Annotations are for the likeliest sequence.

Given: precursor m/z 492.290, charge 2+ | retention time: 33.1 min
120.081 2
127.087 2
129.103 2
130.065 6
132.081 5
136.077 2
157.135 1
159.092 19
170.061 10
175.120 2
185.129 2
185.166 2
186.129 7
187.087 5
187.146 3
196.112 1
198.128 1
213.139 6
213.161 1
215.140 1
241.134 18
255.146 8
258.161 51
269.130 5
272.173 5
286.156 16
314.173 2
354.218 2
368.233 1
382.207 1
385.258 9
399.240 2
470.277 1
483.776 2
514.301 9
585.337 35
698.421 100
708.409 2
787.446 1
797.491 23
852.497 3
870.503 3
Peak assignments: 698.42 y6 | 258.16 a2 | 585.34 y5 | 797.49 y7 | 159.09 imm W | 286.16 b2 | 514.30 y4 | 385.26 y3 | 255.15 y2-17 | 272.17 y2 | 483.78 p-17^2 | 175.12 y1 | 314.17 int(LAE) | 185.17 int(VL-28) | 185.13 int(LA) | 399.24 b3 | 157.14 int(LA-28) | 368.23 y3-17 | 470.28 b4 | 213.16 int(VL)
Rank 1: WVLAELPR
Posterior probability: 0.99
Not ruled out: none
Chemical formula: C47H74N12O11
Monoisotopic mass: 982.5600 Da
From protein: Arginine--tRNA ligase (argS, A0A1M6KBN1)
Protein positions: 103-110
Stretches of unproven order: none

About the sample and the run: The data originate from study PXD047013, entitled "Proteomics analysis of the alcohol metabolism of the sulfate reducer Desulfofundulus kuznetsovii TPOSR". Species: Desulfofundulus sp. TPOSR. Sample conditions: strain: TPOSR (DSM 110707); genome: GCF_011393055.1; material: cells; treatment: lactate (20 mM) as electron donor; time: mid-exponential phase. Cleaved with trypsin. Instrument = Orbitrap Exploris 480; fragmentation = HCD.